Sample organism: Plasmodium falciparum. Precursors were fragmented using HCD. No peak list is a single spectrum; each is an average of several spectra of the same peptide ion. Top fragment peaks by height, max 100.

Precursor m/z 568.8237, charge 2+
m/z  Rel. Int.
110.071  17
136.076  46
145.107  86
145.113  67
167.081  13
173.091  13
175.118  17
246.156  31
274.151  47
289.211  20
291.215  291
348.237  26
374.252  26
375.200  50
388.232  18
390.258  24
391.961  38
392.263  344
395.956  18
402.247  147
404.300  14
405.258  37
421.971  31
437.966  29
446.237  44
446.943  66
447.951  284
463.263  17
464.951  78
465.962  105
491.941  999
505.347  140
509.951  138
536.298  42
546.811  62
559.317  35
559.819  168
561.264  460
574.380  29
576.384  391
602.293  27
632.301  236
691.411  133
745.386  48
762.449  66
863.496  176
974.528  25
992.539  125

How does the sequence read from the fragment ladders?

Precursor at m/z 568.8237 and 2+, hence neutral mass 1135.633 Da.

y-ion series, C-terminus onward, starting at 19.018 (water plus a proton):
y1 291.215: +272.197 = K(+144.10)
y2 392.263: +101.048 = T
y3 505.347: +113.084 = L/I
y4 576.384: +71.037 = A
y5 691.411: +115.027 = D
y6 762.449: +71.038 = A
y7 863.496: +101.047 = T
Subtracting the last y ion from MH+: 273.14 = E with the terminal +144.10

b series, N-terminal residue first, counted from a proton (1.007):
b1 274.151: +273.144 = E with the terminal +144.10
b2 375.200: +101.049 = T
b3 446.237: +71.037 = A
b4 561.264: +115.027 = D
b5 632.301: +71.037 = A
b6 745.386: +113.085 = L/I
Gap between the last b ion and the whole peptide (MH+, less water): 373.24 = a gap, perhaps K(+144.10) + T

The matched sequence, [iTRAQ4plex]-ETADAITK[iTRAQ4plex], has a theoretical mass of 1135.633 Da. Note that the steps do not separate L from I.

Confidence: near certain
Identified fragments: y1 +K[iTRAQ4plex] (291.215); y2 +T (392.263); y3 +I (505.347); y4 +A (576.384); y5 +D (691.411); y6 +A (762.449); y7 +T (863.496); b1 +[iTRAQ4plex]-E (274.151); b2 +T (375.200); b3 +A (446.237); b4 +D (561.264); b5 +A (632.301); b6 +I (745.386); y2-H2O (374.252); a1 (246.156); precursor-H2O²⁺ (559.819); int. TA (173.091); tag ion (145.107)